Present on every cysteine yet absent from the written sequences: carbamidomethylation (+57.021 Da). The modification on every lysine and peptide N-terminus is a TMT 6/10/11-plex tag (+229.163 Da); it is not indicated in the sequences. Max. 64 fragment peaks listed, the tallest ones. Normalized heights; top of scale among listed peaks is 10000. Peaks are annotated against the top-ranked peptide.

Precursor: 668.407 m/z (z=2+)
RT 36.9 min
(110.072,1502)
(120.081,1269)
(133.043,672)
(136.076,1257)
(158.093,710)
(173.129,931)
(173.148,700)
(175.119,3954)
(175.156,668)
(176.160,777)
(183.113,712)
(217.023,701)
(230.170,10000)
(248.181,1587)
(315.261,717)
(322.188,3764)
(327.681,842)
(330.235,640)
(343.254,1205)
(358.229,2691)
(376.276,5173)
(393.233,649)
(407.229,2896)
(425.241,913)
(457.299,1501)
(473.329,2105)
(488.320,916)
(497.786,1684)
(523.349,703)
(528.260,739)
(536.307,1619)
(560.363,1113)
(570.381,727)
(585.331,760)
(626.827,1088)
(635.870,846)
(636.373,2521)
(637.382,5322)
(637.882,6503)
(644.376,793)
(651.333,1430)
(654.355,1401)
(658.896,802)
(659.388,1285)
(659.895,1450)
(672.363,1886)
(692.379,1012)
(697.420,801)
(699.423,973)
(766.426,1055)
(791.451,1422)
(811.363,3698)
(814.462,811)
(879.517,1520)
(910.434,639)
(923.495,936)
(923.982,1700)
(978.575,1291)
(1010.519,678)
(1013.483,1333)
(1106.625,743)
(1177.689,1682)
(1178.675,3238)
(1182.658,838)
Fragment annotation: tag ion 230.170, y3 637.382, y1 376.276, b1 358.229, y5 879.517, b2 457.299, precursor-NH3 2+ 659.895, y6 978.575, precursor-H2O 2+ 659.388, immonium F 120.081, y4 766.426, b4 699.423, b3 570.381, y2 523.349, a1 330.235
Best match: QVLENFK, probability 99%
Chemical formula: C56[13C]8H104N12[15N]2O16
Calculated monoisotopic mass: 1334.7964 Da
Cleavages seen: 6 of 6
Precursor neutral mass: 1334.799 Da
Residues whose order the peaks leave open: none

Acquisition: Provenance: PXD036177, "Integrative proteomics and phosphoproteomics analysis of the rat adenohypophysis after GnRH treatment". Species of origin: Rattus norvegicus. Experimental condition: material: adenohypophysis; multiplexed conditions: negative control and GnRH (gonadorelin) treated. The sample was digested using trypsin. Mass spectrometer: Q Exactive HF. Fragmentation method: HCD.